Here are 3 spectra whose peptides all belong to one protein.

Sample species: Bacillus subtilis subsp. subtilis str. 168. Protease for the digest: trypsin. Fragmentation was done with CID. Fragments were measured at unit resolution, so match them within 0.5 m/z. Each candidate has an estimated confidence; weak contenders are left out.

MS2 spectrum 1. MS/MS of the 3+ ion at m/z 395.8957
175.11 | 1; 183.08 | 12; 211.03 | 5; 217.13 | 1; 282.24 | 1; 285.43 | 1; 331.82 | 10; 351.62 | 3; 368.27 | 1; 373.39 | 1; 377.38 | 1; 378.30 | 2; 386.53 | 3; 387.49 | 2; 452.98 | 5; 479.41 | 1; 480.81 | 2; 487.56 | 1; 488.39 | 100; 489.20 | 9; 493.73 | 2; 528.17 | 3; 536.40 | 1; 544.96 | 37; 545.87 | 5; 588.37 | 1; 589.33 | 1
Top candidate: PIADMLTRIR
Estimated confidence: fairly confident
Lower-ranked matches: nothing close
Fragment assignments:
183.08,a2+
211.03,b2+
452.98,y7++
488.39,y8++
528.17,b5+
544.96,y9++

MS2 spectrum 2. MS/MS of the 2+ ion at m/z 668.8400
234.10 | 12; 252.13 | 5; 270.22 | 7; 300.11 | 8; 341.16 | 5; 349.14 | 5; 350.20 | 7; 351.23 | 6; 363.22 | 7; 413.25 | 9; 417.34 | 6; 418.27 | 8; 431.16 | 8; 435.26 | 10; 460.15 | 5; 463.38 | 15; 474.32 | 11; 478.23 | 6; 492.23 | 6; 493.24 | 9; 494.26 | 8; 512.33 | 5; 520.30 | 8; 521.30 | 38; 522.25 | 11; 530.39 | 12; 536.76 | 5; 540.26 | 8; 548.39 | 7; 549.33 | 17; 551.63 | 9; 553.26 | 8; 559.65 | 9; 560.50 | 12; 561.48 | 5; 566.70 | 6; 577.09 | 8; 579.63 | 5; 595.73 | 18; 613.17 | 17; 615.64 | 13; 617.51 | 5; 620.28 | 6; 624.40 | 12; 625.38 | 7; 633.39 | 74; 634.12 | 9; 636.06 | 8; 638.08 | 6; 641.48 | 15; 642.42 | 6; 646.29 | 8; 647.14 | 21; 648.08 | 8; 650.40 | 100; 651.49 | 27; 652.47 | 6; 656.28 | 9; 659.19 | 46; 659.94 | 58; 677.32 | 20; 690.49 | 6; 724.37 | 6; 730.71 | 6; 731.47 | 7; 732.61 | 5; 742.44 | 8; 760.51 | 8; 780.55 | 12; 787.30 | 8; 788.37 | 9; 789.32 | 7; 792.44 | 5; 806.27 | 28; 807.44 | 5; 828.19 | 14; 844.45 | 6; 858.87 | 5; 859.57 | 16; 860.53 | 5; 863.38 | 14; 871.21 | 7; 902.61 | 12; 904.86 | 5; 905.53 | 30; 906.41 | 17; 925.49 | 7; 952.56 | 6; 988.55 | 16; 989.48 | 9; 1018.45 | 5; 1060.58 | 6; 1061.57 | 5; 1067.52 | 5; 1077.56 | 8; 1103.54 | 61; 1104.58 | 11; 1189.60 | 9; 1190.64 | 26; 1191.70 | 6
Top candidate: IRDVEFVEDSK
Estimated confidence: confident
Lower-ranked matches: nothing close
Fragment assignments:
234.10,y2+
252.13,b2-H2O+
270.22,b2+
349.14,y3+
460.15,y4-H2O+
478.23,y4+
659.94,prec-H2O++
724.37,y6+
742.44,b6-H2O+
760.51,b6+
859.57,b7+
860.53,b7+ 13C
952.56,y8+
988.55,b8+
989.48,b8+ 13C
1067.52,y9+
1103.54,b9+
1104.58,b9+ 13C
1190.64,b10+
1191.70,b10+ 13C

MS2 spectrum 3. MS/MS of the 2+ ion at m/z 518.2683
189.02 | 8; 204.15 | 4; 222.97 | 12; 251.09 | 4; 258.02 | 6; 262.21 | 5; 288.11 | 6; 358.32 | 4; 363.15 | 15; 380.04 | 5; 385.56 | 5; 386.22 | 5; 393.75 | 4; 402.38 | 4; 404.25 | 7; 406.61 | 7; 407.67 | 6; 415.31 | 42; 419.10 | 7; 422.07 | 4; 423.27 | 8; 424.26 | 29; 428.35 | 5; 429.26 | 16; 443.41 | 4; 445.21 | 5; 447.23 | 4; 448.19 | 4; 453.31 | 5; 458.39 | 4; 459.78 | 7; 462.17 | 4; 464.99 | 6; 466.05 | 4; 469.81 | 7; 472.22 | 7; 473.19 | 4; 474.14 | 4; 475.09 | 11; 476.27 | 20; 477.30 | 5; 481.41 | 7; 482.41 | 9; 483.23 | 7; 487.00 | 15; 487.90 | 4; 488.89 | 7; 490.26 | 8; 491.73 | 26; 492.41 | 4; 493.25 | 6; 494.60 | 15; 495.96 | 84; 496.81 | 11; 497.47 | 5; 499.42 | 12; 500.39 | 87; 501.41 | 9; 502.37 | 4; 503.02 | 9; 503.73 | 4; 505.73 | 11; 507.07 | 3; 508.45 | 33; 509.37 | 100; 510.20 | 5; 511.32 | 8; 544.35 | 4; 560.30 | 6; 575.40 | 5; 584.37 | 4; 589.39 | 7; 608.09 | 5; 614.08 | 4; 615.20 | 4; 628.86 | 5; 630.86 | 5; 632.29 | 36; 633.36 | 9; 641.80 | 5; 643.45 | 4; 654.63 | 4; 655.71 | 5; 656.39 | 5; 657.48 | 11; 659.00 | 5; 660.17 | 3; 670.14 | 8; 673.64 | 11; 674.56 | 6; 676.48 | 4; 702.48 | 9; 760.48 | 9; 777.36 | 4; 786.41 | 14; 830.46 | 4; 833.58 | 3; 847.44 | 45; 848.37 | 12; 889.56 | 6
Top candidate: STSQGVLTDK
Estimated confidence: confident
Lower-ranked matches: nothing close
Fragment assignments:
189.02,b2+
258.02,b3-H2O+
262.21,y2+
363.15,y3+
386.22,b4-H2O+
404.25,b4+
415.31,y8-H2O++
424.26,y8++
476.27,y4+
477.30,y4+ 13C
509.37,prec-H2O++
560.30,b6+
575.40,y5+
632.29,y6+
633.36,y6+ 13C
656.39,b7-NH3+
760.48,y7+
830.46,y8-NH3+
847.44,y8+
848.37,y8+ 13C

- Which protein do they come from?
  Small ribosomal subunit protein uS8 (rpsH, P12879).

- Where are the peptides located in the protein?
  PIADMLTRIR (6-15), IRDVEFVEDSK (46-56), STSQGVLTDK (107-116).

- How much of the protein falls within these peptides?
  Coverage 23% (31/132 residues).